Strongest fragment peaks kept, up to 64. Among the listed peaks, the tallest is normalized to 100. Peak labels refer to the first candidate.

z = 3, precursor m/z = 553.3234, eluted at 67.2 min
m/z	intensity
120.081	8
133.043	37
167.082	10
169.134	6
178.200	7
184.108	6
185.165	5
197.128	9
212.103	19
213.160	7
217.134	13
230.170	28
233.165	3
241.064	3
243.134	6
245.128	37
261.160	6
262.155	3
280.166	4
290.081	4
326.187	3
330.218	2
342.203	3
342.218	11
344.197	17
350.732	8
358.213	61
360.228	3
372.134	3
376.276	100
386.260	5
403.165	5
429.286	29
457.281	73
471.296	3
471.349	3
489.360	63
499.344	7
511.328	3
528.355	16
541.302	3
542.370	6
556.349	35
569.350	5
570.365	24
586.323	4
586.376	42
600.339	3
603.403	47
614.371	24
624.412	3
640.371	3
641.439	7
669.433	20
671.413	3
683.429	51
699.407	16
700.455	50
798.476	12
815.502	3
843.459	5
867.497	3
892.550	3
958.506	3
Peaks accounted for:
| m/z | ion |
|---|---|
| 376.276 | y1 |
| 457.281 | b4 |
| 489.360 | y2 |
| 358.213 | PFL internal |
| 683.429 | y4-NH3 |
| 700.455 | y4 |
| 603.403 | y3 |
| 586.376 | y3-NH3 |
| 133.043 | immonium C(cam) |
| 245.128 | PF internal |
| 556.349 | b5 |
| 429.286 | a4 |
| 230.170 | tag ion |
| 570.365 | PFLVL internal |
| 669.433 | b6 |
| 212.103 | PN internal |
| 344.197 | b3 |
| 699.407 | PFLVLE internal |
| 528.355 | a5 |
| 217.134 | PF-CO internal |
| 798.476 | b7 |
| 342.218 | y4-NH3^2 |
| 197.128 | b2 |
| 350.732 | y4^2 |
| 120.081 | immonium F |
| 641.439 | a6 |
| 213.160 | LV internal |
| 243.134 | LE internal |
| 184.108 | PN-CO internal |
| 169.134 | a2 |
| 261.160 | FL internal |
| 185.165 | LV-CO internal |
| 843.459 | y5-NH3 |
| 403.165 | LEC(+57.02) internal |
| 290.081 | EC(+57.02) internal |
| 342.203 | VLE internal |
| 471.349 | y2-H2O |
| 360.228 | FLV internal |
| 233.165 | FL-CO internal |
| 372.134 | C(+57.02)PN internal |
| 958.506 | b8 |
| 326.187 | b3-H2O |
Matches: {"VPFLVLEC(+57.02)PNLK(+229.16)": "secure"}
Monoisotopic mass: 1656.9476 Da
Precursor error: +0.5 ppm
Cleavages seen: 10 of 11
Precursor neutral mass: 1656.948 Da

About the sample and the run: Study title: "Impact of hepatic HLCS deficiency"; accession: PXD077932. The sample comes from Mus musculus. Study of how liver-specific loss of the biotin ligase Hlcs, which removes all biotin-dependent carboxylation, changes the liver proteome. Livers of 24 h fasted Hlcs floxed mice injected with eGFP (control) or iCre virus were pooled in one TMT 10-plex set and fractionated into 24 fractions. Experimental condition: run type: fraction series; material: liver; genotype: Hlcs floxed; time: 24 h fasted; tmt mix: eGFP-injected control and iCre-injected Hlcs liver knockout; fraction: 9. Enzyme: trypsin. Fragmentation by HCD; spectra measured on Orbitrap Fusion Lumos.